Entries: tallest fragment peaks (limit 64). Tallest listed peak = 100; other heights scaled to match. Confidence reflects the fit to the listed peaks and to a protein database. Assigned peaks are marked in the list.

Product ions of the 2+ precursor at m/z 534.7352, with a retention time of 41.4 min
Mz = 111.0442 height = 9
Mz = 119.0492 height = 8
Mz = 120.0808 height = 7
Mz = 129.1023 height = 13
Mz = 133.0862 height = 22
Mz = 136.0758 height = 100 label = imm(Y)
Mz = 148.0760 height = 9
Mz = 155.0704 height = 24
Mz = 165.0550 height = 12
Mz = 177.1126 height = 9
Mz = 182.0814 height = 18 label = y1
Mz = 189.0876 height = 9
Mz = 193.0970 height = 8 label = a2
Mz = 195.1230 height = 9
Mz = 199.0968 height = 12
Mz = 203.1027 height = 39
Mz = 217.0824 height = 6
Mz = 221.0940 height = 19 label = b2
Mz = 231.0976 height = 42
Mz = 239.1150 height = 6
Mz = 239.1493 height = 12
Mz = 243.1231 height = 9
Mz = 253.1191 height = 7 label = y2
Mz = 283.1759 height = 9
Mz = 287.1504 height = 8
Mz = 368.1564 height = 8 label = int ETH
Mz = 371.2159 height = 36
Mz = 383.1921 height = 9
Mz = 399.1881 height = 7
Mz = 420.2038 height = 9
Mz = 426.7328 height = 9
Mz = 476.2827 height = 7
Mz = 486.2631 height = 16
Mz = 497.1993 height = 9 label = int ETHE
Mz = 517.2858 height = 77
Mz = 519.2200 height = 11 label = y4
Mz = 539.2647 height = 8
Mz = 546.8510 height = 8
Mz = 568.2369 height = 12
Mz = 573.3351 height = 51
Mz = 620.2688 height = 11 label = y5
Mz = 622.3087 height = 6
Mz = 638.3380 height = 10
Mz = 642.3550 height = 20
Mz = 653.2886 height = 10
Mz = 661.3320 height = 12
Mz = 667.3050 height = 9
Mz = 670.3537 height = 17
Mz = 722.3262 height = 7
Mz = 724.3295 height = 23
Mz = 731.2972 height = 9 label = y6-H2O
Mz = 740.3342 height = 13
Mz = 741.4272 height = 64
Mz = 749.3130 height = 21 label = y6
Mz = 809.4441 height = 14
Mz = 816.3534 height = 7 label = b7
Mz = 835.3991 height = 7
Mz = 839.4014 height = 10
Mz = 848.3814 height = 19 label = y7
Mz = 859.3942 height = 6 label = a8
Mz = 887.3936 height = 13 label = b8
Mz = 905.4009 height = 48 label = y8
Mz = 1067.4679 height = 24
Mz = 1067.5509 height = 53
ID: YGVETHEAY
Certainty: firm, 99%
Mods: none; Formula: C48H65N11O17; Monoisotopic mass: 1067.4560 Da; Error: -0.1 ppm; Cleavages seen: 7 of 8; From protein: Ribosyldihydronicotinamide dehydrogenase [quinone] (NQO2, P16083); Protein positions: 68-76; Stretches of unproven order: H6-E7

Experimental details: The sample derives from Homo sapiens. Sample details: material: primary tumor tissue (sigmoid colon); clinical group: colon adenocarcinoma; extract: HLA class I peptides (W6/32 immunoprecipitation). A protease was not used on the sample before the peptides were measured. What were the spectra measured on? Orbitrap Ascend.